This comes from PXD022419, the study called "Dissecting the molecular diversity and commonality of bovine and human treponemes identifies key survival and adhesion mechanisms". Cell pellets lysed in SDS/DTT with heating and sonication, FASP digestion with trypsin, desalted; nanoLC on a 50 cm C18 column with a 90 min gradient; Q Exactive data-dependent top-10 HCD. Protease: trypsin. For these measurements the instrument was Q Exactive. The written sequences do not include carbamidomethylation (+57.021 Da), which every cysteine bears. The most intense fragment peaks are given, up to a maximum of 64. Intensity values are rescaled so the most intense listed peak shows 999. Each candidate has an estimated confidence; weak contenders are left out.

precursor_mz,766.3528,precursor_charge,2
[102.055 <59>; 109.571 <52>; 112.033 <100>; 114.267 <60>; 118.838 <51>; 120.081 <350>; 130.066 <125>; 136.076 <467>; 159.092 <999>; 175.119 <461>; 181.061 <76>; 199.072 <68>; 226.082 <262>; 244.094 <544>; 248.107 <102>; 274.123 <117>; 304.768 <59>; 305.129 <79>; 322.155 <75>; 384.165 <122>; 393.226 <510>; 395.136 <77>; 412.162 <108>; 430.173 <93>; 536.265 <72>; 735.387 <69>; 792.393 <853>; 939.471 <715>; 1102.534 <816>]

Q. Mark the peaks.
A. 175.119 -> y1+ | 393.226 -> y3+ | 735.387 -> y6+ | 939.471 -> y8+ | 1102.534 -> y9+ | 244.094 -> b2+ | 430.173 -> b3+ | 226.082 -> b2-H2O+ | 412.162 -> b3-H2O+ | 102.055 -> a1+ | 120.081 -> immonium F | 136.076 -> immonium Y | 159.092 -> immonium W

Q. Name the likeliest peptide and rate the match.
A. ENWYFGNIDAFR
Match confidence: 0.99

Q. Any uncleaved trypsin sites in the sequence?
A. No, none.

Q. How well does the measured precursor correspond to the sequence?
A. Computed m/z 766.3519, giving +1.2 ppm error.

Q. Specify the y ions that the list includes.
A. y1, y3, y6, y8 and y9.